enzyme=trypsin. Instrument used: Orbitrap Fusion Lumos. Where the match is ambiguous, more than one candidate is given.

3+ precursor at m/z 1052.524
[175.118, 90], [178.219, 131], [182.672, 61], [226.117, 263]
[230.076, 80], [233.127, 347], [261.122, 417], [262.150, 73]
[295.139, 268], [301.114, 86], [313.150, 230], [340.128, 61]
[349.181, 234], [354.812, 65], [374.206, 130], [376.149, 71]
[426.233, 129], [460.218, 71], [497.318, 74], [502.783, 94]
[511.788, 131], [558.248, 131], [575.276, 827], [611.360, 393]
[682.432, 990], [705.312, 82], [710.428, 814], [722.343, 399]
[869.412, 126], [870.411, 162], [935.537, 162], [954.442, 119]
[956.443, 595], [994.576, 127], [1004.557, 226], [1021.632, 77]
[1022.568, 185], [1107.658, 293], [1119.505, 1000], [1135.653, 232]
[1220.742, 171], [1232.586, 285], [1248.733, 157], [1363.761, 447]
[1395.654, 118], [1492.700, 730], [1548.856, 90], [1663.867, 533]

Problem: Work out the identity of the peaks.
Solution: [(175.118, "y(1)"), (226.117, "int(PQ)"), (230.076, "int(GGD)"), (233.127, "int(PY-CO)"), (261.122, "int(PY)"), (262.150, "y(2)"), (295.139, "int(PQS-H2O)"), (301.114, "int(DAGG)"), (313.150, "int(PQS)"), (349.181, "y(3)"), (374.206, "int(PYI)"), (376.149, "int(DPY)"), (426.233, "int(PQSI)"), (460.218, "y(4)-H2O"), (497.318, "b(5)"), (502.783, "b(10)-H2O(2+)"), (511.788, "b(10)(2+)"), (558.248, "y(5)-NH3"), (575.276, "y(5)"), (611.360, "b(6)"), (682.432, "a(7)"), (705.312, "y(6)-NH3"), (710.428, "b(7)"), (722.343, "y(6)"), (869.412, "y(7)"), (935.537, "b(9)"), (956.443, "y(8)"), (994.576, "a(10)"), (1004.557, "b(10)-H2O"), (1022.568, "b(10)"), (1107.658, "a(11)"), (1119.505, "y(9)"), (1135.653, "b(11)"), (1220.742, "a(12)"), (1232.586, "y(10)"), (1248.733, "b(12)"), (1363.761, "b(13)"), (1395.654, "y(11)"), (1492.700, "y(12)"), (1663.867, "b(17)")]

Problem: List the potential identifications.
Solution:
  RVGALNVPQSIIDAGGDPYIYSFFPESSR [secure, 99%]

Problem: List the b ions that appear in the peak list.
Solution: b5, b6, b7, b9, b10, b11, b12, b13 and b17.